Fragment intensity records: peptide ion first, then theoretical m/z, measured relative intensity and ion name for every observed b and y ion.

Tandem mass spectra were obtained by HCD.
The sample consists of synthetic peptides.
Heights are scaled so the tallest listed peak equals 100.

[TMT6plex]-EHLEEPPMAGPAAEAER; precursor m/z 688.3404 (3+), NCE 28
175.119:2 = y1
248.639:1 = b2^2+
305.182:3 = b3^2+
359.213:2 = b1
369.703:17 = b4^2+
372.188:10 = y7^2+
375.199:3 = y3
400.698:3 = y8^2+
434.224:21 = b5^2+
482.750:65 = b6^2+
496.272:12 = b2
504.241:3 = y4
531.277:11 = b7^2+
550.264:11 = y11^2+
575.278:4 = y5
596.797:9 = b8^2+
598.790:100 = y12^2+
609.356:9 = b3
632.316:6 = b9^2+
646.315:3 = y6
660.826:3 = b10^2+
738.398:11 = b4
743.368:14 = y7
800.390:23 = y8
867.441:44 = b5
871.427:16 = y9
964.494:2 = b6
1002.467:5 = y10
1099.520:16 = y11
1196.573:4 = y12
1320.646:1 = b10

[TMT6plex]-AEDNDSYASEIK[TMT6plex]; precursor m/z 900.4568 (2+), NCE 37
301.207:38 = b1
376.276:100 = y1
430.250:35 = b2
489.360:54 = y2
545.277:89 = b3
618.402:17 = y3
659.320:14 = b4
705.434:34 = y4
774.347:72 = b5
776.472:26 = y5
861.379:26 = b6
939.535:11 = y6
1024.442:20 = b7
1026.567:28 = y7
1095.479:19 = b8
1141.594:5 = y8
1182.511:11 = b9
1255.637:13 = y9
1311.554:21 = b10
1370.664:5 = y10
1424.638:8 = b11
1499.706:4 = y11

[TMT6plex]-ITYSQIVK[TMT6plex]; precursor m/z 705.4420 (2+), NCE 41
343.254:81 = b1
376.276:100 = y1
444.302:57 = b2
475.344:67 = y2
588.428:34 = y3
607.365:33 = b3
694.397:44 = b4
716.487:15 = y4
803.519:31 = y5
822.456:84 = b5
935.540:34 = b6
966.582:16 = y6
1034.608:12 = b7
1067.630:27 = y7

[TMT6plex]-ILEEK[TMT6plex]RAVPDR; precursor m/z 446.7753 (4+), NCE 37
175.119:100 = y1
194.103:4 = y3^2+
290.146:4 = y2
343.254:36 = b1
357.206:2 = y6^2+
357.559:32 = y7^3+
387.199:56 = y3
400.573:11 = y8^3+
409.932:16 = b6^3+
433.611:10 = b7^3+
443.588:1 = y9^3+
456.338:30 = b2
466.634:12 = b8^3+
481.282:9 = y10^3+
486.267:12 = y4
498.985:2 = b9^3+
535.835:6 = y7^2+
536.344:16 = b5^2+
537.327:55 = b10^3+
557.304:25 = y5
585.381:38 = b3
713.405:10 = y6
714.424:19 = b4
721.420:4 = y10^2+

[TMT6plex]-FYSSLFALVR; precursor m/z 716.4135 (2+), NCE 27
175.119:100 = y1
377.239:75 = b1
540.302:25 = b2

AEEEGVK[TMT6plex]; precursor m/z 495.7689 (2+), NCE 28
201.087:40 = b2
330.130:19 = b3
376.276:100 = y1
395.729:8 = y5^2+
459.172:8 = b4
460.250:3 = y6^2+
475.344:19 = y2
532.366:69 = y3
615.262:5 = b6
661.408:35 = y4
790.451:18 = y5

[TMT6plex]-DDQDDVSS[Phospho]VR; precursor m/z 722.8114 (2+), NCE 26
175.119:47 = y1
274.187:65 = y2
345.197:16 = b1
460.224:36 = b2
703.310:46 = b4
818.337:100 = b5
917.405:24 = b6
1004.437:7 = b7

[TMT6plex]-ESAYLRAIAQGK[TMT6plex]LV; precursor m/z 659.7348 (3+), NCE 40
118.086:2 = y1
231.170:11 = y2
359.213:41 = b1
446.245:17 = b2
475.269:44 = b6^2+
510.787:7 = b7^2+
517.282:57 = b3
567.329:4 = b8^2+
588.428:13 = y3
602.848:7 = b9^2+
645.450:60 = y4
649.430:5 = y10^2+
666.877:11 = b10^2+
680.345:100 = b4
695.388:9 = b11^2+
730.961:5 = y11^2+
766.480:14 = y12^2+
773.508:36 = y5
793.429:32 = b5
809.996:40 = y13^2+
844.545:63 = y6
949.530:6 = b6
957.629:18 = y7
1028.667:19 = y8
1133.652:4 = b8
1332.747:5 = b10
1389.769:6 = b11

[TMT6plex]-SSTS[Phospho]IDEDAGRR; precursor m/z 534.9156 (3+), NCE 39
175.119:43 = y1
194.624:3 = y3^2+
230.143:100 = y4^2+
287.656:20 = y5^2+
317.202:8 = b1
352.178:68 = y6^2+
388.242:3 = y3
404.234:11 = b2
409.691:5 = y7^2+
459.279:10 = y4
466.233:8 = y8^2+
505.282:3 = b3
574.306:15 = y5
703.348:3 = y6
818.375:2 = y7

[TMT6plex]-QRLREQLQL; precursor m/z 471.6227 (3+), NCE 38
132.102:53 = y1
257.669:21 = b2^2+
260.160:9 = y2
314.211:3 = b3^2+
358.229:9 = b1
392.261:15 = b4^2+
456.782:100 = b5^2+
520.812:65 = b6^2+
577.354:74 = b7^2+
641.383:35 = b8^2+
786.447:9 = y6

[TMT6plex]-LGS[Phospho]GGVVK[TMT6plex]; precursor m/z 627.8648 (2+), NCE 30
343.254:48 = b1
376.276:79 = y1
400.276:24 = b2
475.344:42 = y2
567.274:9 = b3
574.413:11 = y3
631.434:13 = y4
681.317:6 = b5
688.456:100 = y5
780.385:15 = b6
855.454:5 = y6
879.454:18 = b7
912.475:5 = y7